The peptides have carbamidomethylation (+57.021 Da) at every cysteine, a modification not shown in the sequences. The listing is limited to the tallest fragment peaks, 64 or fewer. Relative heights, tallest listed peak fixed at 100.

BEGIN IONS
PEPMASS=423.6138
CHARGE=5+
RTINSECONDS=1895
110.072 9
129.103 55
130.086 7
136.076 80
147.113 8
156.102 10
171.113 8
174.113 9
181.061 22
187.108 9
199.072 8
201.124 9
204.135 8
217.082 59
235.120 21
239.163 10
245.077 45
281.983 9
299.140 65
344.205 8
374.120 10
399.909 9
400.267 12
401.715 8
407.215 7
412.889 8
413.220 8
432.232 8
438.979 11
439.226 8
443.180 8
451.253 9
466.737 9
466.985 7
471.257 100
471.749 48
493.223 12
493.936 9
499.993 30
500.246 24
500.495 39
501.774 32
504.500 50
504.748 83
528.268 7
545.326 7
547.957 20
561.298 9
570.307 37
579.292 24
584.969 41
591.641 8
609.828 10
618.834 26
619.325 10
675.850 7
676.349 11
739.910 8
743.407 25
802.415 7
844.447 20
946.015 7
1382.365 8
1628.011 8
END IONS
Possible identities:
* VDEEYKNPHTVDRVPMGK, 99%
Modified residues: none; Elemental formula: C91H144N26O30S; Calculated mass: 2113.0262 Da; Order not fixed by the main ion series: V1-E4, R13-V14, P15-M16
Peak labels: H immonium 110.072; y1-H2O 129.103; y1-NH3 130.086; Y immonium 136.076; y1 147.113; a2 187.108; y2 204.135; y6++ 344.205; int DEE 374.120; y7++ 401.715; y11+++ 412.889; y11+++ 13C 413.220; y4 432.232; y8++ 451.253; y9++ 501.774; y14+++ 547.957; y10-H2O++ 561.298; y10++ 570.307; y11-H2O++ 609.828; y11++ 618.834; y12++ 675.850; y12++ 13C 676.349; y13++ 739.910; y7 802.415

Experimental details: Derived from Homo sapiens. Proteolytic enzyme: trypsin. Fragmentation method: HCD.